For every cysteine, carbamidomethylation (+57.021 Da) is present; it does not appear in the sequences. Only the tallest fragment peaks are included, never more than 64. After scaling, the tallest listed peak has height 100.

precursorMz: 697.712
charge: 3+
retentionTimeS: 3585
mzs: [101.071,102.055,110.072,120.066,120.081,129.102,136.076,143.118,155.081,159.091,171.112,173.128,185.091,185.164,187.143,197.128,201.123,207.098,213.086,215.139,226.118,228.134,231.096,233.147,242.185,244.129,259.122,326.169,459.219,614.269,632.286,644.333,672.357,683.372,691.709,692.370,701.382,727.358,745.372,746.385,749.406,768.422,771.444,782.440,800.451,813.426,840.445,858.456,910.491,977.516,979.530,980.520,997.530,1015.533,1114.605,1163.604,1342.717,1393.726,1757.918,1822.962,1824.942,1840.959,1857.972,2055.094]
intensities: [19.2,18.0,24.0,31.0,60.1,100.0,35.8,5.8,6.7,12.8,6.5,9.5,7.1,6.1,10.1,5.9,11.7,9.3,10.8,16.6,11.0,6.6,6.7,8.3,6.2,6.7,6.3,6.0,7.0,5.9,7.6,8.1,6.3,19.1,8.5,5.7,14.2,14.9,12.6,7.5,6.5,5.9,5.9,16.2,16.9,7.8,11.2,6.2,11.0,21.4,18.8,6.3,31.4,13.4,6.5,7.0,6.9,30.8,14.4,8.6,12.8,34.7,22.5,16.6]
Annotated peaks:
y1: 120.066
y2: 233.147
y7: 749.406
y9: 977.516
y11: 1163.604
b2: 231.096
b6: 701.382
b7: 800.451
b9: 1015.533
b10: 1114.605
b12: 1342.717
b14 2+: 771.444
b16: 1757.918
y2-H2O: 215.139
b2-H2O: 213.086
b3-H2O: 326.169
b6-H2O: 683.372
b7-H2O: 782.440
b8-H2O: 910.491
b9-H2O: 997.530
b17-H2O: 1840.959
a1: 102.055
parent-H2O 3+: 691.709
imm Q: 101.071
Top hit: ETLKTQVQSVIDKASETLT, probability 99%
Chemical formula: C89H155N23O34
Theoretical neutral mass: 2090.1107 Da

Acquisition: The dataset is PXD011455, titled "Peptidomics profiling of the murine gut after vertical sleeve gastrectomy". The sample was taken from Mus musculus. Sample details: extract: 80% acetonitrile supernatant, HLB solid phase extraction, reduced and alkylated peptides. Peptides analyzed as is, no protease digest. Mass spectrometer used: Q Exactive.